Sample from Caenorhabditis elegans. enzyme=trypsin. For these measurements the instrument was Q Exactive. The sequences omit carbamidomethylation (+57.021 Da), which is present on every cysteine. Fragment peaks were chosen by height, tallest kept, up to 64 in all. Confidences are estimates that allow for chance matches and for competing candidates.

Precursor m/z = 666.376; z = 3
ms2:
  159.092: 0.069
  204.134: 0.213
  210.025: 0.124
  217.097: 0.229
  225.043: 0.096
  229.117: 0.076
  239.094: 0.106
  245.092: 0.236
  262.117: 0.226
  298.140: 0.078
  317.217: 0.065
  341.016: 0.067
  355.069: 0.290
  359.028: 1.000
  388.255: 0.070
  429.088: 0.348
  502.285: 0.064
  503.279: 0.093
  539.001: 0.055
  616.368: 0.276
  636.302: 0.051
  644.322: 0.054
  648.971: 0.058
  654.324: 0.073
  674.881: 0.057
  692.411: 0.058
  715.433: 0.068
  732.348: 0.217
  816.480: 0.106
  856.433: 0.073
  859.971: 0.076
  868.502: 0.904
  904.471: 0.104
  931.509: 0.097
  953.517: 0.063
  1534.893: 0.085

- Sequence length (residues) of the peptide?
  Residue count: 18.

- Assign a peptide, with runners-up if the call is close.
  FNPERPLVLDTVLDAIGK, probability 99%

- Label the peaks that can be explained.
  [(868.50, "y16++"), (616.37, "y6"), (245.09, "b2-NH3"), (262.12, "b2"), (204.13, "y2"), (816.48, "y8"), (931.51, "y9"), (503.28, "y5"), (229.12, "internal LD"), (388.26, "y4"), (715.43, "y7"), (317.22, "y3"), (953.52, "b8"), (692.41, "internal PERPLV"), (644.32, "b5")]